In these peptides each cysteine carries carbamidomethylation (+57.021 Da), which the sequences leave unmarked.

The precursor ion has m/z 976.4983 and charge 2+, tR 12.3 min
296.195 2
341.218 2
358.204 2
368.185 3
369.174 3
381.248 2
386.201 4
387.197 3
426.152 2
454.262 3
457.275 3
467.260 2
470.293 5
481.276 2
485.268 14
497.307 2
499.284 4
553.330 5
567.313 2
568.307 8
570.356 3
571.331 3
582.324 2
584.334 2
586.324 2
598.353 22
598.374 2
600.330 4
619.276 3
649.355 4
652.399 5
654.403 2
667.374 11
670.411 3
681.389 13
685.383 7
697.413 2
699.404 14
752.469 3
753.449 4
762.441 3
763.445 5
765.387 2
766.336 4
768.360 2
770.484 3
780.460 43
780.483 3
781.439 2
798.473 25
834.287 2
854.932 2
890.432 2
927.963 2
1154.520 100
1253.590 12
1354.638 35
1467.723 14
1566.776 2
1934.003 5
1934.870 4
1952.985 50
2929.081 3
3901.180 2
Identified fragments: none made
Likeliest peptide: no confident match
Measured neutral mass: 1950.982 Da

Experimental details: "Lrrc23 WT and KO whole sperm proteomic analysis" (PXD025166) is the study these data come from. The sample was prepared from Mus musculus. Recorded for this sample: material: sperm; genotype: wild type; extract: urea lysate, trypsin digest. The digest was prepared with trypsin. Analysis was carried out on timsTOF Pro.